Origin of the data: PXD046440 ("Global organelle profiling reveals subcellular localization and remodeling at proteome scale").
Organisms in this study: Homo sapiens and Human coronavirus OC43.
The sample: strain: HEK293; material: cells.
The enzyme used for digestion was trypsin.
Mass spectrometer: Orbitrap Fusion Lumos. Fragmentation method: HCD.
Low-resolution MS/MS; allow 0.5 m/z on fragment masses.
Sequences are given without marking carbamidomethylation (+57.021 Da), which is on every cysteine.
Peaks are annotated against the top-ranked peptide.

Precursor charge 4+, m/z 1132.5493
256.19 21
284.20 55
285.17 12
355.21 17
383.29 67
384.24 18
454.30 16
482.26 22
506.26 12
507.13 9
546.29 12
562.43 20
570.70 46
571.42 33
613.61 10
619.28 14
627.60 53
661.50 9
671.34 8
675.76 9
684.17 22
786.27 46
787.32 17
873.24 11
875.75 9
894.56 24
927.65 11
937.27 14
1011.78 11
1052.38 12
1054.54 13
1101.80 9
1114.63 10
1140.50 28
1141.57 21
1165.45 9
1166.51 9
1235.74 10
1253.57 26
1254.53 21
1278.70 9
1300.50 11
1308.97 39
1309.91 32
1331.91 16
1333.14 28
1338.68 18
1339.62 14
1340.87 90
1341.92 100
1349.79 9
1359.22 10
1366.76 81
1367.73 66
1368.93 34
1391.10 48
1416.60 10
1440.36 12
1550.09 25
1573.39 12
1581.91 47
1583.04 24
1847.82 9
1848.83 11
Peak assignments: y5 546.29, y6 661.50, y8 937.27, y9 1052.38, y10 1165.45, y11 1278.70, y24++ 1340.87, y28+++ 1054.54, b6 671.34, b7 786.27, b9++ 506.26, b10 1140.50, b10++ 570.70, b11 1253.57, b11++ 627.60, b12 1366.76, b12++ 684.17, b16 1847.82, b25-H2O++ 1391.10, a12 1338.68, b7 M+1 787.32, b10 M+1 1141.57, b11 M+1 1254.53, b12 M+1 1367.73, b16 M+1 1848.83
Sequence: DNDGRLDPQELLPWVVPNNQGIAQEEALHLIDEM[Oxidation]DLNGDK
Chance of being right: 0.90
Could also be: nothing close
Formula: C194H304N54O69S | Calculated monoisotopic mass: 4526.1660 Da | Precursor mass error: +0.5 ppm | Intensity explained: 45% | From protein: Reticulocalbin-2 (RCN2, Q14257) | Order not fixed by the main ion series: D1-L6, P8-Q9, P13-V16, P17-H29, E33-M34, L36-K40